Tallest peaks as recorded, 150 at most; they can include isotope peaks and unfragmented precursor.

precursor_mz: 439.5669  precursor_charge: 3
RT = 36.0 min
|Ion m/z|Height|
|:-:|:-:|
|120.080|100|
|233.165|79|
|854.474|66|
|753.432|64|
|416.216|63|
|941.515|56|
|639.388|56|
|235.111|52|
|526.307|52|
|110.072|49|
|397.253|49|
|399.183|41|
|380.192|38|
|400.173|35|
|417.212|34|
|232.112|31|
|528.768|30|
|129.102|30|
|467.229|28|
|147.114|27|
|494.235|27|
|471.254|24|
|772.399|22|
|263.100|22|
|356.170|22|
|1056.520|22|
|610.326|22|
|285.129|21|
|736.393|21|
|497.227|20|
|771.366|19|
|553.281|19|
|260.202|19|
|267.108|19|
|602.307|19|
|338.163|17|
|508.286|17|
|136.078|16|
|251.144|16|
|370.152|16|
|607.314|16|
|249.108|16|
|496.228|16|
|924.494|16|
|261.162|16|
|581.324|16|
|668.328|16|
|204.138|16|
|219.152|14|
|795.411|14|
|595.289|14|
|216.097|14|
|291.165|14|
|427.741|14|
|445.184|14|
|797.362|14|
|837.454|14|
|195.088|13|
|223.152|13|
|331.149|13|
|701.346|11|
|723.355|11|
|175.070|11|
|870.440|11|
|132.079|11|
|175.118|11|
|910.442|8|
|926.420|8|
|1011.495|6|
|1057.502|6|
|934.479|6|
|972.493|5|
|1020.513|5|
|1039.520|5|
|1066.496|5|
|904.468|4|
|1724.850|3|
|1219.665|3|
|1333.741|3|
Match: LFDSTNLEHIK (0.99)
Mods: none
Chemical formula: C59H93N15O19
Precursor mass error: +1.3 ppm
Bond coverage: 10 of 10
Protein match: Eukaryotic translation initiation factor 3 subunit I (eif3i, A0A9Q9Z636)
Residues: 214-224
Order not fixed by the main ion series: none
Fragment assignments: 120.080 imm(F), 233.165 a2, 854.474 y7, 753.432 y6, 416.216 STNL internal, 941.515 y8, 639.388 y5, 526.307 y4, 110.072 imm(H), 397.253 y3, 380.192 LEH internal, 528.768 y9^2, 129.102 y1-18, 147.114 y1, 494.235 NLEH internal, 471.254 y8^2, 1056.520 y9, 736.393 y6-17, 260.202 y2, 267.108 EH internal, 602.307 y10^2, 508.286 y4-18, 924.494 y8-17, 261.162 b2, 216.097 TN internal, 427.741 y7^2, 837.454 y7-17, 1057.502 b9, 1039.520 y9-17

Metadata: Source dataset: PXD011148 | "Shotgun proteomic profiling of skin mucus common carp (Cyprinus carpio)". The sample was taken from Cyprinus carpio. Sample details: material: skin mucus; treatment: Ichthyophthirius multifiliis exposure by cohabitation; time: 9 days post-exposure; group: exposed 9 days. The protease used was trypsin. The instrument used was TripleTOF 5600.